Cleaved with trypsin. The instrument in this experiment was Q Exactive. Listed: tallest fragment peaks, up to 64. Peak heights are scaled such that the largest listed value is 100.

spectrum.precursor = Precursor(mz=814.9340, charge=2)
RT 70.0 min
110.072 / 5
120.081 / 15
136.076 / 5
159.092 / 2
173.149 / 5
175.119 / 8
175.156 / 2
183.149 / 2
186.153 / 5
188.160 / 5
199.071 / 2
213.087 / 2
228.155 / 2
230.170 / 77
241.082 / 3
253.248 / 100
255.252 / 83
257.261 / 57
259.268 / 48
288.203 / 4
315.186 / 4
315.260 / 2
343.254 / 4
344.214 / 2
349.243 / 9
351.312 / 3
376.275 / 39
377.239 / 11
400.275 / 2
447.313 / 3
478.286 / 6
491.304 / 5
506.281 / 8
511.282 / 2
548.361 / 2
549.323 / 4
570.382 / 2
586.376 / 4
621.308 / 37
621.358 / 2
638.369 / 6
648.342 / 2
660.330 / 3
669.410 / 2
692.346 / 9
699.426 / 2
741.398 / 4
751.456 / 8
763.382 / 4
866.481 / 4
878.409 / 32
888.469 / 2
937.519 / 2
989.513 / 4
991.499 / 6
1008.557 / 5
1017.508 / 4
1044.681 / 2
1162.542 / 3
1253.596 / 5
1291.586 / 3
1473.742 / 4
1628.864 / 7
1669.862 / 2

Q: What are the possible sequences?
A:
  [TMT6plex]-FEDAADLFDK[TMT6plex] (99%)

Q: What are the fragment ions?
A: 120.081 imm F, 230.170 intact tag, 349.243 a1, 376.275 y1, 377.239 b1, 478.286 a2, 491.304 y2, 506.281 b2, 621.308 b3, 638.369 y3, 692.346 b4, 751.456 y4, 763.382 b5, 866.481 y5, 878.409 b6, 937.519 y6, 991.499 b7, 1008.557 y7, 1253.596 b9, 1628.864 prec